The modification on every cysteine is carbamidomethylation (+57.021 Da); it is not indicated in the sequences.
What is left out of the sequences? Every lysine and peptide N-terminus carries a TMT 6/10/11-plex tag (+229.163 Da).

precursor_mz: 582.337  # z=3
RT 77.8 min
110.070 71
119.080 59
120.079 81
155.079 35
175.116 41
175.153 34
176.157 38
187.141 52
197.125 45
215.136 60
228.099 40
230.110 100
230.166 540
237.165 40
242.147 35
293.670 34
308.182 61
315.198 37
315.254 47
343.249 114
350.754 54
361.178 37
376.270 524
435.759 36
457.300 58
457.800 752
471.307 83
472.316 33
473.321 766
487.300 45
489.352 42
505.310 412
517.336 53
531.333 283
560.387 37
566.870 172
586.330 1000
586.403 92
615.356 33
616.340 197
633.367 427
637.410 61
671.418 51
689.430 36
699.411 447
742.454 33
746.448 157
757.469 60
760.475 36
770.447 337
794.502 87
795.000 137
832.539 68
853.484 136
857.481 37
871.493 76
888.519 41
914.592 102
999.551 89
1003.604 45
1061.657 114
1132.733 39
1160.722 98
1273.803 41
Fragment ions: 376.270 is y1, 505.310 is y2, 633.367 is y3, 746.448 is y4, 343.249 is b1, 471.307 is b2, 586.330 is b3, 699.411 is b4, 770.447 is b5, 871.493 is b6, 999.551 is b7, 487.300 is y2-H2O, 615.356 is y3-H2O, 616.340 is y3-NH3, 308.182 is y3-H2O(2+), 857.481 is y5-NH3, 853.484 is b6-H2O, 315.254 is a1, 671.418 is a4, 742.454 is a5, 230.110 is internal-TQ, 242.147 is internal-QL, 230.166 is cleaved tag
Interpretation: LQDLATQLQEK, confident, 99%
Elemental formula: C71[13C]8H135N17[15N]2O24 | Explained intensity: 55% | Backbone bonds with an ion: 10 of 10 | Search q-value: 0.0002 | From protein: E3 ubiquitin-protein ligase BRE1B (Rnf40, Q3U319) | Residues: 240-250 | Precursor neutral mass: 1743.989 Da | Residues whose order the peaks leave open: none
Looks chimeric with: IKVDFVIPK, 3+, precursor 582.71. Ions: 473.321 is y2, 586.403 is y3, 832.539 is y5, 914.592 is b4, 1061.657 is b5, 1160.722 is b6, 1273.803 is b7

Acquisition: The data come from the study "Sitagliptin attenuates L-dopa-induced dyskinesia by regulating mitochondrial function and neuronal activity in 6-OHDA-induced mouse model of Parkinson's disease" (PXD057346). The sample is from Mus musculus. Sample details: run type: fraction series; material: striatum; mixed conditions: vehicle + L-dopa and sitagliptin + L-dopa; fraction: fraction 07. Protease used: trypsin. How were the spectra acquired? On Orbitrap Exploris 240, using HCD.